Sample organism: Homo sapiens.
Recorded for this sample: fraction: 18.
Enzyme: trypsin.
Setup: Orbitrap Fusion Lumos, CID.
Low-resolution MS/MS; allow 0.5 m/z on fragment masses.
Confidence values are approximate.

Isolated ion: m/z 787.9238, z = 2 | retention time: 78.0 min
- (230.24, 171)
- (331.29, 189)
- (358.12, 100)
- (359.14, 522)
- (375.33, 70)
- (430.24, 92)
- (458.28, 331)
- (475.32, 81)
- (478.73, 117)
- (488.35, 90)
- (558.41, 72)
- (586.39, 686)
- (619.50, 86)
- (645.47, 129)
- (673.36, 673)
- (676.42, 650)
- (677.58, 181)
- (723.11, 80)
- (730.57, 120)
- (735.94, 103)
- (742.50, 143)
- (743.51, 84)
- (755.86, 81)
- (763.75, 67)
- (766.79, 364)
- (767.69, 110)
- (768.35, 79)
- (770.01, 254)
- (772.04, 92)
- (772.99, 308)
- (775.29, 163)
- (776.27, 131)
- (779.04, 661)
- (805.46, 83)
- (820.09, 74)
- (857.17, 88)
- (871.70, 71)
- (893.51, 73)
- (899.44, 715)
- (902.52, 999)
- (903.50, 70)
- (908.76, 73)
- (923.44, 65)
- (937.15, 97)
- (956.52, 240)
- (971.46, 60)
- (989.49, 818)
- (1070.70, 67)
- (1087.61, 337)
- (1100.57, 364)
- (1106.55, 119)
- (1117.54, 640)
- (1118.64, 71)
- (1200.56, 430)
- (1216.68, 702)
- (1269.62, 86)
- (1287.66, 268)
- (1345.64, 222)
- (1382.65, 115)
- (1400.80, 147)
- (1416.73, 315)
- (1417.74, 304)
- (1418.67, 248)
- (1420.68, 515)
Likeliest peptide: (+229.16)-EVQSPEGMISLR 0.99
PTMs: a TMT 6/10/11-plex tag on the N-terminus
Molecular formula: C64[13C]4H116N17[15N]O22S
Precursor error: -0.4 ppm
Bond coverage: 11 of 11
From protein: Nucleolar protein 6 (NOL6, Q9H6R4)
Position in protein: 808-819
Organism: Homo sapiens
Observed mass: 1573.833 Da
Annotated peaks:
y3 375.33
y4 488.35
y5 619.50
y6 676.42
y7 805.46
y8 902.52
y9 989.49
y10 1117.54
y11 1216.68
b1 359.14
b2 458.28
b3 586.39
b4 673.36
b6 899.44
b7 956.52
b8 1087.61
b9 1200.56
b10 1287.66
b11 1400.80
y3-17 358.12
y9-18 971.46
y10-17 1100.57
b10-18 1269.62
b11-18 1382.65
a1 331.29
a2 430.24
a3 558.41
a4 645.47
a5 742.50
precursor-18^2+ 779.04
y6 13C 677.58
y8 13C 903.50
y10 13C 1118.64